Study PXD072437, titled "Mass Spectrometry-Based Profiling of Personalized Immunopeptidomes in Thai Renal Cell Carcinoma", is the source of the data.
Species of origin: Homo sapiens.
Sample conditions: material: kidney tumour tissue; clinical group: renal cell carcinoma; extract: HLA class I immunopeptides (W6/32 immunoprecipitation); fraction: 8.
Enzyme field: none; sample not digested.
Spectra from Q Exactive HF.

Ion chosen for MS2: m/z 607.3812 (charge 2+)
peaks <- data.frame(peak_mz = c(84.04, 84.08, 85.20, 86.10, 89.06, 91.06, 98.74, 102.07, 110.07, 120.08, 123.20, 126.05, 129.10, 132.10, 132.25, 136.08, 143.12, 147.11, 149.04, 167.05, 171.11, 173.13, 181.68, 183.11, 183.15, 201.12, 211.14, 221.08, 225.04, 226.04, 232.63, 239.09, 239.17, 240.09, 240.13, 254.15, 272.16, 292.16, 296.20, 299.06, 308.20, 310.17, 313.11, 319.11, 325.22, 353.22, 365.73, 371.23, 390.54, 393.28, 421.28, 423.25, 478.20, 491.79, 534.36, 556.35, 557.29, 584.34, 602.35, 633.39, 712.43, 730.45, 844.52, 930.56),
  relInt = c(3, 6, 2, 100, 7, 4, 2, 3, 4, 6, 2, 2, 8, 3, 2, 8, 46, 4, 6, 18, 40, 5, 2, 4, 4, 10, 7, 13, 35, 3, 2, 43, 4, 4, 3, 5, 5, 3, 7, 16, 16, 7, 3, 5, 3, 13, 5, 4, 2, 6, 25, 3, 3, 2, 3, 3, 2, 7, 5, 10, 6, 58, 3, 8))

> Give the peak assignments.
84.08 [K-NH3 immonium]; 86.10 [L/I immonium]; 129.10 [y1-H2O]; 136.08 [Y immonium]; 143.12 [a2]; 147.11 [y1]; 171.11 [b2]; 173.13 [IS-CO internal]; 183.11 [IS-H2O internal]; 183.15 [LP-CO internal]; 201.12 [IS internal]; 211.14 [LP internal]; 292.16 [y2-H2O]; 308.20 [LPP internal]; 310.17 [y2]; 353.22 [b4-H2O]; 365.73 [y6²⁺]; 371.23 [b4]; 421.28 [LPPL internal]; 423.25 [y3]; 584.34 [PPLIY internal]; 633.39 [y5]; 730.45 [y6]; 930.56 [y8]

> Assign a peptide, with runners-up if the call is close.
AVISLPPLIYK, 99%

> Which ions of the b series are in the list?
b2 and b4.

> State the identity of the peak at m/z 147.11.
The ion at m/z 147.11 is y1, corresponding to the last residue (K), charge 1+.

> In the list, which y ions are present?
y1, y2, y3, y5, y6 and y8.

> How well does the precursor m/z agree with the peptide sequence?
Compared with the calculated m/z (607.3814), the error amounts to -0.3 ppm.